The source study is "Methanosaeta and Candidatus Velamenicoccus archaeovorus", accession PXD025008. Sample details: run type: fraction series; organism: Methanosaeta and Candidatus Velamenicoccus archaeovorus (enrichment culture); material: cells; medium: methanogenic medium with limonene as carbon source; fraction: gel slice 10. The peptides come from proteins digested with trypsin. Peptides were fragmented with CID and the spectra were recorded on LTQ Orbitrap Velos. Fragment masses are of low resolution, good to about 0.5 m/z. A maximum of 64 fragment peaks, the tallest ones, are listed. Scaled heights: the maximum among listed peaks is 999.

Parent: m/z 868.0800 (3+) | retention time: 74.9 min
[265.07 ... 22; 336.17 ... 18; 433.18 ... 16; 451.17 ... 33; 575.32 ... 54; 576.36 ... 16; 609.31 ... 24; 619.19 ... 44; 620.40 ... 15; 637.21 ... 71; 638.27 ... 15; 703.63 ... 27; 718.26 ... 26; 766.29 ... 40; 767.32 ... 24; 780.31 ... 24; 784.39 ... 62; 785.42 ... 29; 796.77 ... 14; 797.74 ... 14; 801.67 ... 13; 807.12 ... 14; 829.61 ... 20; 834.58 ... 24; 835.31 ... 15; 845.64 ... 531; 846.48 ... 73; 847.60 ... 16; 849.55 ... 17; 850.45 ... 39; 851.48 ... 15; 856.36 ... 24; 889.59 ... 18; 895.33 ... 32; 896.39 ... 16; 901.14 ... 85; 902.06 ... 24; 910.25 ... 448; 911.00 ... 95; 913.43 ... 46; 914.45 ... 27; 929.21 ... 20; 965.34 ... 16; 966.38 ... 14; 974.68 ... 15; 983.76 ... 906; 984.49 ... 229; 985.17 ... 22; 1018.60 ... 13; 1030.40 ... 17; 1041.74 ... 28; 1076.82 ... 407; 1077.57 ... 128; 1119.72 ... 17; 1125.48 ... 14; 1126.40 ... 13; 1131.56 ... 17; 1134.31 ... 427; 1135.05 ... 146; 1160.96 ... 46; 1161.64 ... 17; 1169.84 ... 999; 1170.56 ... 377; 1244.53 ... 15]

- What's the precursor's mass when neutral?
  2601.218 Da, found by subtracting 1.00728 from the m/z and multiplying the difference by 3.

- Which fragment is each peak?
  575.32: y5
845.64: y14 2+
910.25: y15 2+
983.76: y16 2+
1076.82: y17 2+
1134.31: y18 2+
1169.84: y19 2+
265.07: b2
451.17: b4
637.21: b5
784.39: b6
913.43: b7
901.14: y15-H2O 2+
619.19: b5-H2O
766.29: b6-H2O
895.33: b7-H2O
609.31: a5
576.36: y5 M+1
638.27: b5 M+1
767.32: b6-H2O M+1
785.42: b6 M+1
896.39: b7-H2O M+1
914.45: b7 M+1

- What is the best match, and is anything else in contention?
  TYADWFEPWSSTLEWKPPYAK (high)